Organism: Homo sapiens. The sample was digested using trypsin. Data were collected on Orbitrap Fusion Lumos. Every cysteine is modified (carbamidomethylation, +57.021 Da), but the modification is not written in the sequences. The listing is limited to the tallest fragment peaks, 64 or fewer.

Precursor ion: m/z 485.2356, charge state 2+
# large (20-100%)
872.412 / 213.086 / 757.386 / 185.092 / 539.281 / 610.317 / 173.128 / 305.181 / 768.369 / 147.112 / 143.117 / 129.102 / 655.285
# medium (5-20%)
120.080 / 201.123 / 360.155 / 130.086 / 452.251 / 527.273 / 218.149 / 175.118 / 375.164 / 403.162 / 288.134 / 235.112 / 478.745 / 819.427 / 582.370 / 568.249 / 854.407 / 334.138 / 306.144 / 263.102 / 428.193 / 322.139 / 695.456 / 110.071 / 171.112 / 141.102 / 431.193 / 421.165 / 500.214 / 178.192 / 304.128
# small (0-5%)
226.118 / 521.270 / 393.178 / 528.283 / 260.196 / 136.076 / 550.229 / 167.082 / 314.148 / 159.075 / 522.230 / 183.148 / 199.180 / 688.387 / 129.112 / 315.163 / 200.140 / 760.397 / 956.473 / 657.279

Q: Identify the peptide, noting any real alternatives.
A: PDFASFSAK
Assignment confidence: 99%

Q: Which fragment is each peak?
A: [(120.080, "immonium F"), (129.102, "y1-18"), (130.086, "y1-17"), (147.112, "y1"), (159.075, "internal-AS"), (185.092, "a2"), (200.140, "y2-18"), (201.123, "y2-17"), (213.086, "b2"), (218.149, "y2"), (263.102, "internal-DF"), (288.134, "internal-FAS-18"), (304.128, "internal-SFS-18"), (305.181, "y3"), (306.144, "internal-FAS"), (322.139, "internal-SFS"), (334.138, "internal-DFA"), (360.155, "b3"), (393.178, "internal-ASFS"), (428.193, "y8-17^2+"), (431.193, "b4"), (452.251, "y4"), (500.214, "b5-18"), (521.270, "y5-18"), (539.281, "y5"), (610.317, "y6"), (757.386, "y7"), (854.407, "y8-18"), (872.412, "y8")]

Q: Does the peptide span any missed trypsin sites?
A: Zero.

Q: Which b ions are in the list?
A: b2, b3 and b4.

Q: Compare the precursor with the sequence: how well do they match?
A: Calculation gives m/z 485.2374, hence an error of -3.8 ppm.

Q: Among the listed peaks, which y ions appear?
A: y1, y2, y3, y4, y5, y6, y7 and y8.